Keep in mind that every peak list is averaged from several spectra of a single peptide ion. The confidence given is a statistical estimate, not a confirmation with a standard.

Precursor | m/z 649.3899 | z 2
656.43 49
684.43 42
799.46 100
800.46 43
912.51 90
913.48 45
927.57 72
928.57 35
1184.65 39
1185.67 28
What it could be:
1. LGSQLDILTPIK - 90%
PTMs: none; Elemental formula: C59H104N14O18; Monoisotopic mass: 1296.7653 Da; Explained intensity: 71%
Fragment ions: 684.43 is y6 | 799.46 is y7 | 912.51 is y8 | 1184.65 is y11 | 800.46 is y7+i | 913.48 is y8+i | 1185.67 is y11+i

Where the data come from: Species of origin: Zea mays. Fragment ions were generated by HCD. Fragments were measured at unit resolution, so match them within 0.5 m/z.